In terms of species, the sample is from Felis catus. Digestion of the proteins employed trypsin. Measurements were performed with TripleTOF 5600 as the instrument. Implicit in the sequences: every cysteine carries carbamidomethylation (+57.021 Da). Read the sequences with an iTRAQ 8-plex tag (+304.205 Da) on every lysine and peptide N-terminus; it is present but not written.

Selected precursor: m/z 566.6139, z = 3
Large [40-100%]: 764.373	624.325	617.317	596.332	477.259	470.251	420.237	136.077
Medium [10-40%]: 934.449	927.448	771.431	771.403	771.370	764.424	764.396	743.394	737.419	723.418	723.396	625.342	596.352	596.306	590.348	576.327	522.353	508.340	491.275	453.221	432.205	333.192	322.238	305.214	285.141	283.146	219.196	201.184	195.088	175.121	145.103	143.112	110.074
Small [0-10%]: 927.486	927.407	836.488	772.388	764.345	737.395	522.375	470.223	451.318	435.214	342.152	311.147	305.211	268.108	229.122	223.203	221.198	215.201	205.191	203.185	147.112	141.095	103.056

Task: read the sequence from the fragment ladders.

For the precursor at m/z 566.6139 in charge state 3+, the neutral mass is 1696.820 Da.

In the y series, reading runs from the C-terminus and begins at water plus a proton (19.018):
y1 175.121: +156.103 = R
y3 333.192: +158.071 = perhaps A + S, or G + T (order unknown)
y4 470.251: +137.059 = H
y5 617.317: +147.066 = F
y6 764.373: +147.056 = F
y7 927.448: +163.075 = Y
Delta (MH+ - last y): 770.38 = an unassigned stretch

b ions, from the N-terminus, starting at a proton (1.007):
b1 420.237: +419.230 = D with the terminal +304.21
b2 477.259: +57.022 = G
b3 624.325: +147.066 = F
b4 771.403: +147.078 = F
b5 934.449: +163.046 = Y

Reading, N- to C-terminus: DGFFYFFH<158.071>R (unresolved stretches are given as masses).

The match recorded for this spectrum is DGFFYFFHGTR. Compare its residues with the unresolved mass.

GT weighs 158.069, for the gap of 158.071.
Calculated mass 1696.830 Da; observed 1696.820 Da.

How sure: 0.99
Matched peaks: 477.259 = b(2), 136.077 = imm(Y), 624.325 = b(3), 470.251 = y(4), 420.237 = b(1), 596.332 = a(3), 617.317 = y(5), 764.373 = y(6), 110.074 = imm(H), 333.192 = y(3), 927.448 = y(7), 771.403 = b(4), 175.121 = y(1), 934.449 = b(5), 195.088 = HG internal, 305.214 = whole tag, 432.205 = FFH internal, 453.221 = y(4)-17